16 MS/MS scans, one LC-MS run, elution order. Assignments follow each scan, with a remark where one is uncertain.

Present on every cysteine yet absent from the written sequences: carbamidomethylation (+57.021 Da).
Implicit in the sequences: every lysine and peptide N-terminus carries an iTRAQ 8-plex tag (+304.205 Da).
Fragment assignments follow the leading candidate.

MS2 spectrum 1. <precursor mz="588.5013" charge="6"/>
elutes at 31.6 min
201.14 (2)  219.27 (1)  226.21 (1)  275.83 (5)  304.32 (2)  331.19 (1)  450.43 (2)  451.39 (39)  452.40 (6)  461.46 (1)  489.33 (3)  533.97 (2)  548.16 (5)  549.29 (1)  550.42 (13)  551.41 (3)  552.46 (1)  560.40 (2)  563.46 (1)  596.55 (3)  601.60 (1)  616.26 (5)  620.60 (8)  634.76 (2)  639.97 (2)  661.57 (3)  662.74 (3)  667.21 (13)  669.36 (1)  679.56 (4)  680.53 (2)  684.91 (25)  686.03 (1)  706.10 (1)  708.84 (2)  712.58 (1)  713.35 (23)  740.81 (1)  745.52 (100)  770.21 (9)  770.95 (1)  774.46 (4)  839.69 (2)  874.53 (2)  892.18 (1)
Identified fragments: 451.39 = y_1 | 452.40 = y_1 13C | 548.16 = b_3 | 549.29 = b_3 13C | 550.42 = y_7-18^2 | 620.60 = b_9^2 | 661.57 = b_4 | 713.35 = b_11^2 | 774.46 = b_5
Best candidate: AGDLITHINGESVLGLVHM[+31.9898]DVVELLLK
Chance of being right: 30%
Lower-ranked matches: another sequence or form - 70%

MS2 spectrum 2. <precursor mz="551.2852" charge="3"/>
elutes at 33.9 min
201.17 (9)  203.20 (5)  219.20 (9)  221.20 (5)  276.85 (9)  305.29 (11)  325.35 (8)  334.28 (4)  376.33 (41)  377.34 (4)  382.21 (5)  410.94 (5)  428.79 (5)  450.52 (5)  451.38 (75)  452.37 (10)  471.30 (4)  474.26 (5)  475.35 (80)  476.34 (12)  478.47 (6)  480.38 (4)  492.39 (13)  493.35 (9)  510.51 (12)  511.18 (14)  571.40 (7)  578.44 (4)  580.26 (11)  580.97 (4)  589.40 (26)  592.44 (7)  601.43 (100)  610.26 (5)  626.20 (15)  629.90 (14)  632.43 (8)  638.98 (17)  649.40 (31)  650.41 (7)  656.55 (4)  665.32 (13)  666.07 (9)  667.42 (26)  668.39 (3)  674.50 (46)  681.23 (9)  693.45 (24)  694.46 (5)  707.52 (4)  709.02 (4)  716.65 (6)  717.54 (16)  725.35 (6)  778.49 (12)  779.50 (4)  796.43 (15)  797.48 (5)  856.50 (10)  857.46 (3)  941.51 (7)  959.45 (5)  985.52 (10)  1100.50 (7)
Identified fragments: 451.38 = y_1 | 610.26 = b_3 | 649.40 = b_4-18 or y_3-18 | 667.42 = y_3 or b_4 | 796.43 = b_5 | 797.48 = b_5 13C
Best candidate: M[+15.9949]ASGETSSEK with an M+1 precursor
Chance of being right: 99%
Intensity explained: 18%
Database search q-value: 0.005

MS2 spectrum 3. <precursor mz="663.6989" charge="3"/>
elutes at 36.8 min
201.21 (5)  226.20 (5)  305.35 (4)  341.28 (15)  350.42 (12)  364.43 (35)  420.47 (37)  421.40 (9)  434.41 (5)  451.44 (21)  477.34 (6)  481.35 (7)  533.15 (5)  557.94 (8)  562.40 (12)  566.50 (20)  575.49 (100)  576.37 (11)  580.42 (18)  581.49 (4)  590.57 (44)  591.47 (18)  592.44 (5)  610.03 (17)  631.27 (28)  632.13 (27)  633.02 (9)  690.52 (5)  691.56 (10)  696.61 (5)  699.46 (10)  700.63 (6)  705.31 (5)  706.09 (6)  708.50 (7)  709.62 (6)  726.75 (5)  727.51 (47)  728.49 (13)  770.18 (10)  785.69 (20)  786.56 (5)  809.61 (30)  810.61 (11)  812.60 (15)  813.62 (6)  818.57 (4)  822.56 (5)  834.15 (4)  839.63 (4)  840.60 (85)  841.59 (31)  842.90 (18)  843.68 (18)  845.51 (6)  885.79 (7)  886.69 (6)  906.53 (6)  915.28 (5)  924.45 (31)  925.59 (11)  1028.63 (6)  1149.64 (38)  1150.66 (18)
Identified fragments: 226.20 = y_1^2 | 364.43 = b_4^2 | 420.47 = b_1 | 421.40 = b_1 13C | 434.41 = y_1-17 | 451.44 = y_1 | 477.34 = b_2 | 562.40 = a_3 or y_2-18 | 566.50 = y_7-18^2 | 575.49 = y_7^2 | 580.42 = y_2 | 581.49 = y_2 13C | 590.57 = b_3 or b_8^2 | 690.52 = y_3-18 | 691.56 = y_9-18^2 or y_3-17 | 696.61 = b_10-18^2 | 699.46 = a_4 | 708.50 = y_3 | 727.51 = b_4 | 728.49 = b_4 13C | 770.18 = b_11^2 | 785.69 = y_11^2 | 809.61 = y_4 | 810.61 = y_4 13C | 812.60 = a_5 | 822.56 = b_5-18 | 840.60 = b_5 | 841.59 = b_5 13C | 906.53 = y_5-18 | 924.45 = y_5 | 925.59 = y_5 13C | 1149.64 = y_7 | 1150.66 = y_7 13C
Best candidate: N[+0.9840]GLHLPQDTQEK
Chance of being right: 85%
Lower-ranked matches: another sequence or form - 15%
Intensity explained: 72%
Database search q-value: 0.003

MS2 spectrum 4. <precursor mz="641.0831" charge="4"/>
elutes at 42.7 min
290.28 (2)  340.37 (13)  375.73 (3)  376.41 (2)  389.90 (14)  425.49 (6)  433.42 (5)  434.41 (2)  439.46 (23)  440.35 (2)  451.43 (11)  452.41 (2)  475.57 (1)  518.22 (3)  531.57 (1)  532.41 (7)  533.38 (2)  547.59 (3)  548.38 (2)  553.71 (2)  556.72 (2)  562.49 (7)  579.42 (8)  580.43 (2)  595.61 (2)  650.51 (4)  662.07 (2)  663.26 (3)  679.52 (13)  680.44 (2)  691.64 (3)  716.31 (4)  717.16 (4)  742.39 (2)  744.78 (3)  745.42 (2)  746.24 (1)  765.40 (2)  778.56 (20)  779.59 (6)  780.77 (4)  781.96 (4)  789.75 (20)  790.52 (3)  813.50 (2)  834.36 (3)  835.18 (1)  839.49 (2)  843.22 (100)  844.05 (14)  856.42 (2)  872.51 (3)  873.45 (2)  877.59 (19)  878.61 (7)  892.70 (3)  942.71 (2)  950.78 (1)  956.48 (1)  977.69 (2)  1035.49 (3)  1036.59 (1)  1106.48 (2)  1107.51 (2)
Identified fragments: 290.28 = y_2^2 | 340.37 = b_3^2 | 389.90 = b_4^2 | 439.46 = b_5^2 | 451.43 = y_1 | 452.41 = y_1 13C | 532.41 = b_2 | 533.38 = b_2 13C | 562.49 = y_2-17 | 579.42 = y_2 | 580.43 = y_2 13C | 650.51 = y_3 | 679.52 = b_3 | 680.44 = b_3 13C | 778.56 = b_4 | 779.59 = b_4 13C | 843.22 = y_12^2 | 877.59 = b_5 | 878.61 = b_5 13C | 892.70 = y_13^2
Best candidate: QVM[+15.9949]VVPVGP[+15.9949]TCDEYAQK
Chance of being right: 65%
Lower-ranked matches: QVM[+15.9949]VVP[+15.9949]VGPTCDEYAQK - 5%; another sequence or form - 30%
The fragments leave the site open.

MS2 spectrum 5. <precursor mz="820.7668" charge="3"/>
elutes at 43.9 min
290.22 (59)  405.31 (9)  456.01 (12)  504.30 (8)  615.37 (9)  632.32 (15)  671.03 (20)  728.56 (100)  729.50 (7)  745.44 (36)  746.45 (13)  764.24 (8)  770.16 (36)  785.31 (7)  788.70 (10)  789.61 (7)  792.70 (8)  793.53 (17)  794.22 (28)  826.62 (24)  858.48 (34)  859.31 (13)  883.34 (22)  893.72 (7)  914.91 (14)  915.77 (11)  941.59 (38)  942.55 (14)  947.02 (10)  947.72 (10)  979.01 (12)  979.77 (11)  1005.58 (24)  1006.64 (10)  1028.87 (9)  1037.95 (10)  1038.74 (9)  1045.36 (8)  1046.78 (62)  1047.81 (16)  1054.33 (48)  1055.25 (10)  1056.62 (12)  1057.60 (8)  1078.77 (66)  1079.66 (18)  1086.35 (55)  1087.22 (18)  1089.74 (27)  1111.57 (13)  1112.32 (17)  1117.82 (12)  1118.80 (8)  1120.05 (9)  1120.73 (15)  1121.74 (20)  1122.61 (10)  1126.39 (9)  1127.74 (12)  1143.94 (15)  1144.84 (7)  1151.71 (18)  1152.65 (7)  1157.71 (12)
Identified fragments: 290.22 = y_2 | 405.31 = y_3 | 504.30 = y_4 | 615.37 = y_5-17 | 632.32 = y_5 | 671.03 = b_6^2 | 728.56 = b_7^2 | 745.44 = y_6 | 746.45 = y_6 13C | 858.48 = y_7 or b_9^2 | 893.72 = b_3 | 979.01 = b_11^2 | 1005.58 = y_8 | 1006.64 = y_8 13C | 1028.87 = b_12^2 | 1086.35 = b_13^2 | 1120.73 = y_9 | 1143.94 = b_14^2
Best candidate: GKVW[+31.9898]TQDM[+15.9949]ILQVDDR
Chance of being right: 85%
Lower-ranked matches: another sequence or form - 15%
Intensity explained: 37%
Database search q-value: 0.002

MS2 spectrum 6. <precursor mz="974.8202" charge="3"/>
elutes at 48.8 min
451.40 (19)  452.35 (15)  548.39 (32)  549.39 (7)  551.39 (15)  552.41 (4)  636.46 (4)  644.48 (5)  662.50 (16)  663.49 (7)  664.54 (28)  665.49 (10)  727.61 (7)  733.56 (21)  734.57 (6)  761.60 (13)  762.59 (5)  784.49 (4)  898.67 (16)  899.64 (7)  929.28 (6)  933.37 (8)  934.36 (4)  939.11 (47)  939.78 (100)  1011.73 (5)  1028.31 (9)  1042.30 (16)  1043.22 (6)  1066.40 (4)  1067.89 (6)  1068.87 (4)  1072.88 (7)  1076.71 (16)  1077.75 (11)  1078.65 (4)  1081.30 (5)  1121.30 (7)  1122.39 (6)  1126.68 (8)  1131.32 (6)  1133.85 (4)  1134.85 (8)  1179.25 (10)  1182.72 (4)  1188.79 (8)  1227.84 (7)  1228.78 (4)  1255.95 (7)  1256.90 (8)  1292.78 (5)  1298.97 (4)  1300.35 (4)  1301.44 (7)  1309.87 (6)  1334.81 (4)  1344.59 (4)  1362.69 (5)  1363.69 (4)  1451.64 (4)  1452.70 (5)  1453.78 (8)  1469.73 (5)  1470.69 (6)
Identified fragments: 451.40 = y_1 | 548.39 = y_2 | 549.39 = y_2 13C | 551.39 = b_2 | 552.41 = b_2 13C | 636.46 = a_3 | 644.48 = y_3-18 | 662.50 = y_3 | 663.49 = y_3 13C | 664.54 = b_3 | 665.49 = b_3 13C | 727.61 = y_10^2 | 761.60 = y_4 | 762.59 = y_4 13C | 898.67 = y_5 | 899.64 = y_5 13C | 1011.73 = y_6 | 1126.68 = y_7 | 1131.32 = b_16^2 | 1179.25 = b_17-18^2 | 1452.70 = b_9-17 | 1453.78 = y_10 | 1469.73 = b_9
Best candidate: FVLCP[+15.9949]ECENPETDLHVNPK
Chance of being right: 70%
Lower-ranked matches: another sequence or form - 30%

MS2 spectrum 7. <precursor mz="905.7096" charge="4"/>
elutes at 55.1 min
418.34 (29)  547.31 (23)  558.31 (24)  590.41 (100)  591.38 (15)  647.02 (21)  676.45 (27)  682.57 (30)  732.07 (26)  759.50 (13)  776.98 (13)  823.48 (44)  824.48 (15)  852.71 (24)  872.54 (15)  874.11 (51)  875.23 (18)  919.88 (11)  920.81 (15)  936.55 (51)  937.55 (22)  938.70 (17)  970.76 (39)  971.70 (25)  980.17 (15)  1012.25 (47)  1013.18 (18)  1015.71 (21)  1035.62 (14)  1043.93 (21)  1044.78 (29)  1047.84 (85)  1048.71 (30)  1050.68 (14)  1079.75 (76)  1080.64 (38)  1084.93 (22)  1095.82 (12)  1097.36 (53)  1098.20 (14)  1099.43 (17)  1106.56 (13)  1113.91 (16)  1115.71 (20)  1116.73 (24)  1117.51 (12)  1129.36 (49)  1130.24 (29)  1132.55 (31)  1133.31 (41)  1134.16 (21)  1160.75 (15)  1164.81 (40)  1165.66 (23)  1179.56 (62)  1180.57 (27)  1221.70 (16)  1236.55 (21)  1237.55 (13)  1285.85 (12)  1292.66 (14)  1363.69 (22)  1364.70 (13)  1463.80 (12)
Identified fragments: 418.34 = b_1 | 547.31 = b_2 | 558.31 = y_8^2 | 590.41 = b_7^2 | 676.45 = b_3 | 776.98 = y_17^3 | 823.48 = b_4 | 824.48 = b_4 13C | 936.55 = b_5 | 937.55 = b_5 13C | 1043.93 = y_14^2 | 1050.68 = b_6 | 1079.75 = y_15^2 | 1129.36 = y_16^2 | 1164.81 = y_17^2 | 1179.56 = b_7 | 1180.57 = b_7 13C | 1285.85 = y_19^2 | 1292.66 = b_8 | 1363.69 = b_9 | 1364.70 = b_9 13C | 1463.80 = y_22-18^2
Best candidate: LEEM[+15.9949]INELAVAMTAVKHEQEYM[+31.9898]EVR
Chance of being right: 70%
Lower-ranked matches: LEEM[+15.9949]INELAVAM[+31.9898]TAVKHEQEYMEVR - 10%; another sequence or form - 20%
The fragments leave the site open.

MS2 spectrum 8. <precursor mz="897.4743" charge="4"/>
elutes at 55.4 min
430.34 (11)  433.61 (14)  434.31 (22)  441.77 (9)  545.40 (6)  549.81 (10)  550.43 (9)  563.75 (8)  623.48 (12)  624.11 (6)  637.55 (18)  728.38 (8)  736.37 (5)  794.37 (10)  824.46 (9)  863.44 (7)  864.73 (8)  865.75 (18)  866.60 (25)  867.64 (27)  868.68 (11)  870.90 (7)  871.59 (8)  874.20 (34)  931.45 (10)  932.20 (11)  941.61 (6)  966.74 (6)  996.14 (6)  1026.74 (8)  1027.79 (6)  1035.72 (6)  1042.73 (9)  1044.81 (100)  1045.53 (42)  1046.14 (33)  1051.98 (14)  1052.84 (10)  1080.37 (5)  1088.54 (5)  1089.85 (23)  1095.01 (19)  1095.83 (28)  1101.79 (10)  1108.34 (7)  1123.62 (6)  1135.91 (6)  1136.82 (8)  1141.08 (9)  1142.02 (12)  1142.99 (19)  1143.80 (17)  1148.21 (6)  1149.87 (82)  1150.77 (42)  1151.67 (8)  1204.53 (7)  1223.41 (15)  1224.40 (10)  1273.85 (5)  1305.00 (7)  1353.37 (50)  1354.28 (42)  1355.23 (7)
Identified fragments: no ion series assigned
Best candidate: none found

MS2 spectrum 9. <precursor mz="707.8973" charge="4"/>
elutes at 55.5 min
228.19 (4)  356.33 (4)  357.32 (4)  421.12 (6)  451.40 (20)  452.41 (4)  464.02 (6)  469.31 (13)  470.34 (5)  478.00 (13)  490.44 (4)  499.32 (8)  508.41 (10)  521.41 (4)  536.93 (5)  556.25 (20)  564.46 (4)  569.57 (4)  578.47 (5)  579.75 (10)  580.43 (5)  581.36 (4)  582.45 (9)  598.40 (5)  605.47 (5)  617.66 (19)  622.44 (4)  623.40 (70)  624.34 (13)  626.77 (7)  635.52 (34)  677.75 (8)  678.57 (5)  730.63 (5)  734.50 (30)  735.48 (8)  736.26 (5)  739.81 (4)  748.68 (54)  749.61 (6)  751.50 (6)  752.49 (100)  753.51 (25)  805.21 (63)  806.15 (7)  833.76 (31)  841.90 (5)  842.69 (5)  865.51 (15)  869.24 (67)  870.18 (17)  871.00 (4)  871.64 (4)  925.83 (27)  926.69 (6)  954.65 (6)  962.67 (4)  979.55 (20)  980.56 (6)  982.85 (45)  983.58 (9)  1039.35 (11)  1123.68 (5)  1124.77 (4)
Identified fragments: 451.40 = y_1 | 452.41 = y_1 13C | 478.00 = b_6^2 | 499.32 = b_2 | 508.41 = y_2 | 521.41 = b_7^2 | 578.47 = b_8^2 | 582.45 = y_8^2 | 605.47 = y_3-18 | 623.40 = y_3 | 624.34 = y_3 13C | 635.52 = b_9^2 | 734.50 = y_4-18 | 748.68 = b_11^2 | 752.49 = y_4 | 753.51 = y_4 13C | 805.21 = b_12^2 | 833.76 = b_13^2 | 865.51 = y_5 | 869.24 = b_14^2 | 925.83 = b_15^2 | 954.65 = b_6 | 979.55 = y_6 | 980.56 = y_6 13C | 982.85 = b_16^2 | 1039.35 = b_17^2
Best candidate: GHLDNISNNLLIGAINIEN[+0.9840]GK
Chance of being right: 95%
Intensity explained: 73%
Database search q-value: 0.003

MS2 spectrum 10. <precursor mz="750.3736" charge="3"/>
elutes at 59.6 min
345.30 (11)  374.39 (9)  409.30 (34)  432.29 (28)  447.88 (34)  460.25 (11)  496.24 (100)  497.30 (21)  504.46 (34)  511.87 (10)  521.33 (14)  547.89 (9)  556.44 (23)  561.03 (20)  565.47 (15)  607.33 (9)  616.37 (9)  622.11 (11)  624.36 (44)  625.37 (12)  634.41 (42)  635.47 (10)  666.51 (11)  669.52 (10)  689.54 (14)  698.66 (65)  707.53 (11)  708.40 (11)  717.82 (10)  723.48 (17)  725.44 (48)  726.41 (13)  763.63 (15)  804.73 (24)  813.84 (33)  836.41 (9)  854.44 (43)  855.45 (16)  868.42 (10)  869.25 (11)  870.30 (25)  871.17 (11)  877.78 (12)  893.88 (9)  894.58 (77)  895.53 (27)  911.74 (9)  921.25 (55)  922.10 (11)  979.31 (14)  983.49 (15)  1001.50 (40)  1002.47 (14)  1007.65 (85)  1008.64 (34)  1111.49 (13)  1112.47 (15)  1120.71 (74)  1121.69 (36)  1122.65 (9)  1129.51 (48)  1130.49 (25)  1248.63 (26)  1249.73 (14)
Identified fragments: 521.33 = b_2 | 556.44 = y_9-18^2 | 565.47 = y_9^2 | 622.11 = y_10^2 | 634.41 = b_3 | 635.47 = b_3 13C | 669.52 = y_11-18^2 | 870.30 = y_7 | 871.17 = y_7 13C | 894.58 = b_5 | 895.53 = b_5 13C | 1001.50 = y_8 | 1002.47 = y_8 13C | 1007.65 = b_6 | 1008.64 = b_6 13C | 1111.49 = y_9-18 | 1112.47 = y_9-17 | 1120.71 = b_7 | 1121.69 = b_7 13C | 1129.51 = y_9 | 1130.49 = y_9 13C
Best candidate: SELLM[+15.9949]IIQMETQSSM[+31.9898]R
Chance of being right: 85%
Lower-ranked matches: another sequence or form - 15%
Intensity explained: 41%
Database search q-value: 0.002

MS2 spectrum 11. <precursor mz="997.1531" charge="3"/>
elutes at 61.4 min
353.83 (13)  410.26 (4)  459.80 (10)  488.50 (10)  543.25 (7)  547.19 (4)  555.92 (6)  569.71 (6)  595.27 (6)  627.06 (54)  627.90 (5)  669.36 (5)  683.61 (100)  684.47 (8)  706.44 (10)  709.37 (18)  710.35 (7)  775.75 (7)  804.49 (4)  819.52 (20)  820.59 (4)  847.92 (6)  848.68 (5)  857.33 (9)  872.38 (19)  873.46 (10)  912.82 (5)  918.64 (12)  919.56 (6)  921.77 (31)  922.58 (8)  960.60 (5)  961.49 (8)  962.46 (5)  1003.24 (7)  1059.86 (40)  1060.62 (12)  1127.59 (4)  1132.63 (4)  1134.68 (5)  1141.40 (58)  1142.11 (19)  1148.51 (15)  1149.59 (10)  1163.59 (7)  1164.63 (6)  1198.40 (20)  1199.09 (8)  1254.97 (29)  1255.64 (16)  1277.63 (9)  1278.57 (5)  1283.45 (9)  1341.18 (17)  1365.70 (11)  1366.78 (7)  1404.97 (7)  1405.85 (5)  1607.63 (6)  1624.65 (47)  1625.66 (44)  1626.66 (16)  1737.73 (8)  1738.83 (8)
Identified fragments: 353.83 = b_3^2 | 410.26 = b_4^2 | 459.80 = b_5^2 | 488.50 = b_6^2 | 543.25 = b_2 | 595.27 = y_5 | 627.06 = b_8^2 | 683.61 = b_9^2 | 706.44 = b_3 | 709.37 = y_6 | 710.35 = y_6 13C | 819.52 = b_4 | 820.59 = b_4 13C | 857.33 = b_12^2 | 872.38 = y_7 | 873.46 = y_7 13C | 918.64 = b_5 | 919.56 = b_5 13C | 921.77 = b_13^2 | 1003.24 = b_14^2 | 1059.86 = b_15^2 | 1141.40 = b_16^2 | 1148.51 = y_9 | 1149.59 = y_9 13C | 1198.40 = b_17^2 | 1254.97 = b_18^2 | 1277.63 = y_10 | 1278.57 = y_10 13C | 1283.45 = b_19^2 | 1365.70 = b_9 | 1366.78 = b_9 13C | 1404.97 = b_21^2 | 1607.63 = y_13-17 | 1624.65 = y_13 | 1625.66 = y_13 13C | 1737.73 = y_14 | 1738.83 = y_14 13C
Best candidate: THYIVGYNLPSYEYLYNLGDQY
Chance of being right: 99%
Intensity explained: 77%
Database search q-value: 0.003
Cleavage: one end was not made by the enzyme

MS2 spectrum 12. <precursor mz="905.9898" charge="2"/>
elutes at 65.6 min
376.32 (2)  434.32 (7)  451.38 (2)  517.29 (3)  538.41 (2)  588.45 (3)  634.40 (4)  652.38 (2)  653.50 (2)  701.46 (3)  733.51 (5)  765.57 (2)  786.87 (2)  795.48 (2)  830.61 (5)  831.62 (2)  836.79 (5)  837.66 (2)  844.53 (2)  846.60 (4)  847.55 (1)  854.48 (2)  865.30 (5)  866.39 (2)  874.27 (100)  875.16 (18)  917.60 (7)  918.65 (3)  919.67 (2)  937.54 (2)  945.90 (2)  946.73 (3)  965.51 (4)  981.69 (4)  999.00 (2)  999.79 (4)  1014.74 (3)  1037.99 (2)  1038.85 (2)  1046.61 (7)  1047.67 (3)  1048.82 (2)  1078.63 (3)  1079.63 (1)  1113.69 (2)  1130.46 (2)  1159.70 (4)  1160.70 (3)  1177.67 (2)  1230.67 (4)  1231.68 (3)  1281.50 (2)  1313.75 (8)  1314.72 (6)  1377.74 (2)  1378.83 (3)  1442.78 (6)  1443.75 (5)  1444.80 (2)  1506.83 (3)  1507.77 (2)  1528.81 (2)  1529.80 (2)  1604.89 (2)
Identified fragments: 434.32 = b_1 | 652.38 = b_3 | 733.51 = y_5 | 765.57 = b_4 | 846.60 = y_6 | 847.55 = y_6 13C | 917.60 = y_7 | 918.65 = y_7 13C | 965.51 = b_6 | 1046.61 = y_8 | 1047.67 = y_8 13C | 1078.63 = b_7 | 1079.63 = b_7 13C | 1177.67 = b_8 | 1230.67 = y_10 | 1231.68 = y_10 13C | 1377.74 = y_11 | 1378.83 = y_11 13C
Best candidate: EM[+15.9949]ALEAIVQLW[+31.9898]R
Chance of being right: 35%
Lower-ranked matches: another sequence or form - 65%

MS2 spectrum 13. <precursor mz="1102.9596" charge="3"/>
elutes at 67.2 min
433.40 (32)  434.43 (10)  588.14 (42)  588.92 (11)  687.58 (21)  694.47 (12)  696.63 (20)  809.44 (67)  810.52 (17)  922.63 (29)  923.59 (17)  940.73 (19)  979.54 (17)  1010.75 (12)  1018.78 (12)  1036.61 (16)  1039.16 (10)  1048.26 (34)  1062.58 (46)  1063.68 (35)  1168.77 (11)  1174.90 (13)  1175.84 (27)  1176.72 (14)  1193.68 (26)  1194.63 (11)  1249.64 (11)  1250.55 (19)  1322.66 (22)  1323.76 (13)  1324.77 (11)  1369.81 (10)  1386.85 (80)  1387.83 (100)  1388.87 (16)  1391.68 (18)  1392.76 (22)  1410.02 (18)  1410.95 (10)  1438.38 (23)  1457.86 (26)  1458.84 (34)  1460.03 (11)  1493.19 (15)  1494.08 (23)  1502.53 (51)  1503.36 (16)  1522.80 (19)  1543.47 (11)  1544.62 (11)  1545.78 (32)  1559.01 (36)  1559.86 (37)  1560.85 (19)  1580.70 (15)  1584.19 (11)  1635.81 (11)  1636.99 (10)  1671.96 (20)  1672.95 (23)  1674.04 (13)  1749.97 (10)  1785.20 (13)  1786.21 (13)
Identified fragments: 433.40 = b_1 | 434.43 = b_1 13C | 588.14 = y_7^2 | 694.47 = b_3 | 809.44 = b_4 | 810.52 = b_4 13C | 922.63 = b_5 | 923.59 = b_5 13C | 979.54 = b_6 | 1018.78 = y_6 | 1048.26 = b_23^3 | 1062.58 = b_7-18 | 1063.68 = b_7-18 13C | 1174.90 = y_7 | 1193.68 = b_8 or b_19^2 | 1249.64 = y_20^2 | 1322.66 = b_9 | 1323.76 = b_9 13C | 1369.81 = y_9-17 | 1386.85 = y_9 | 1391.68 = b_10-18 | 1392.76 = b_10-17 | 1410.02 = b_20^2 | 1457.86 = y_10 | 1522.80 = b_11 | 1559.01 = y_11 | 1559.86 = y_11 13C | 1635.81 = b_12 | 1636.99 = b_12 13C | 1671.96 = y_12 | 1672.95 = y_12 13C | 1785.20 = y_13 | 1786.21 = y_13 13C
Best candidate: QTCDLGTLESLLLTAPDRPKPLLF
Chance of being right: 99%
Intensity explained: 57%
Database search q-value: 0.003
Cleavage: one end was not made by the enzyme

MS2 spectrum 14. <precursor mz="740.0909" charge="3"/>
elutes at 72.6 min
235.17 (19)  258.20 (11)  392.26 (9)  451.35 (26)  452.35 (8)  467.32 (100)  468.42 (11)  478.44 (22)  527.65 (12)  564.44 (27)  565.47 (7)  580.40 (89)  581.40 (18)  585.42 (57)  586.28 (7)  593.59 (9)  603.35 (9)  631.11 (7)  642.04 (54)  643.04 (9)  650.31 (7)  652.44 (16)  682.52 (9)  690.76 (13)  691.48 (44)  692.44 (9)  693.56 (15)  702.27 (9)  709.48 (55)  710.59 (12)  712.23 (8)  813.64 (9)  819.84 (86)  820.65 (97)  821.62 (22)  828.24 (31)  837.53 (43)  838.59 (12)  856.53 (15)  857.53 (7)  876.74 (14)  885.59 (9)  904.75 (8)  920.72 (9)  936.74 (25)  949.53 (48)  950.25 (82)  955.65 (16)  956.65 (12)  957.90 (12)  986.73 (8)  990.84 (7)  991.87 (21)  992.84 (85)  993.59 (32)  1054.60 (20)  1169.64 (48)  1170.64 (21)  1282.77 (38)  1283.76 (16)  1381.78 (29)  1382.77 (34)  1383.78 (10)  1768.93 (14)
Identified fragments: 392.26 = b_1 | 451.35 = y_1 | 452.35 = y_1 13C | 564.44 = y_2 | 565.47 = y_2 13C | 593.59 = b_8^2 | 650.31 = b_9^2 | 652.44 = b_3 | 691.48 = b_4-18 | 692.44 = b_4-18 13C | 693.56 = y_3 | 709.48 = b_4 | 710.59 = b_4 13C | 828.24 = b_12^2 | 920.72 = y_5
Best candidate: SFLGM[+31.9898]VVDIVQELK
Chance of being right: 40%
Lower-ranked matches: another sequence or form - 60%

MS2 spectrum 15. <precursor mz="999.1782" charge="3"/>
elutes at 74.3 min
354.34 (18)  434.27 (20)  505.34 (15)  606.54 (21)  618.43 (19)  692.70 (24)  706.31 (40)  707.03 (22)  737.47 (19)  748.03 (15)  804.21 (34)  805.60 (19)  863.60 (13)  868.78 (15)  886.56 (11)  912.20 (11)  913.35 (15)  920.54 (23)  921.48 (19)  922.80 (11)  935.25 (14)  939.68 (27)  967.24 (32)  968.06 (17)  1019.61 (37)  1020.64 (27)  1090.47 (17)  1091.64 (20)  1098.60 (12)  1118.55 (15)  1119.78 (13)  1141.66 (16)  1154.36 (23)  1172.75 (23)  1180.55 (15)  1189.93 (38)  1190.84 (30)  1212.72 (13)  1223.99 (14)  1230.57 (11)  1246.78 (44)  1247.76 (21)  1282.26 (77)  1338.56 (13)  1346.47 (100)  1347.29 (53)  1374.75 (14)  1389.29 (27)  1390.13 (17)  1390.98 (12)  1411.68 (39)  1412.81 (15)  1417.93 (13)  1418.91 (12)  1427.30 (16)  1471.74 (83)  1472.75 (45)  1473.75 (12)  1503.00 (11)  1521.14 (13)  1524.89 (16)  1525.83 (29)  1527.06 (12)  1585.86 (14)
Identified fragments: 434.27 = b_1 | 505.34 = b_2 | 618.43 = b_3 | 863.60 = y_6 | 868.78 = y_14^2 | 920.54 = y_7 | 939.68 = b_14^2 | 1019.61 = y_8 | 1020.64 = y_8 13C | 1090.47 = y_18^2 | 1118.55 = y_9 | 1154.36 = y_19^2 | 1172.75 = b_8-17 | 1189.93 = y_20^2 or b_8 | 1246.78 = y_10 | 1247.76 = y_10 13C | 1374.75 = y_11 | 1411.68 = b_10 or b_22^2 | 1471.74 = y_12 | 1472.75 = y_12 13C | 1524.89 = b_11
Best candidate: EALAQCVLAEIPQQVVGYFNTYR plus a sodium ion in place of a proton (+21.982 Da), site not determined
Chance of being right: 90%

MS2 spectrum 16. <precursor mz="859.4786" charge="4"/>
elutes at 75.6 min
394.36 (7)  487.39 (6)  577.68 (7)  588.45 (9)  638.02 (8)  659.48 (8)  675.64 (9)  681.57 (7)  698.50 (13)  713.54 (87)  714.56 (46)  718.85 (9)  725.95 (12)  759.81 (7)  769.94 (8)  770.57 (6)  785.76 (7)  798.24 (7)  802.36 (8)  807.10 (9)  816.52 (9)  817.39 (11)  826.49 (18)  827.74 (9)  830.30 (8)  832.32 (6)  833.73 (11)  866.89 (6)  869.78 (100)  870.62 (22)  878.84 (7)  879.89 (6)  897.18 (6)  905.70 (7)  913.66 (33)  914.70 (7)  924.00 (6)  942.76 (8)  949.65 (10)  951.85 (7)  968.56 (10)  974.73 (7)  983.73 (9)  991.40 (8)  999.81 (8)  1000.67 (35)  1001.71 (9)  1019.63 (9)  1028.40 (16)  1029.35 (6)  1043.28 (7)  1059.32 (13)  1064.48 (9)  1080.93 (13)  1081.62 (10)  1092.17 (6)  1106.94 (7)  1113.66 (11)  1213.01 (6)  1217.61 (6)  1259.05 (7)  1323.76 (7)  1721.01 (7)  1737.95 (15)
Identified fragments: no ion series assigned
Best candidate: no peptide assigned

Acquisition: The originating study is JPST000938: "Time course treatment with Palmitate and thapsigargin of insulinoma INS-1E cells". In terms of species, the sample is from Rattus rattus. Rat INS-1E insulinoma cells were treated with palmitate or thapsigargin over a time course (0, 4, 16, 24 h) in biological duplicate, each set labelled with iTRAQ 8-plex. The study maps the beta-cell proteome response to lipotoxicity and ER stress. Recorded for this sample: material: INS-1E insulinoma cells; strain: INS-1E. Digest: trypsin. Spectra were acquired by CID fragmentation; the instrument was LTQ Orbitrap Velos. Fragment m/z values are accurate only to about 0.5.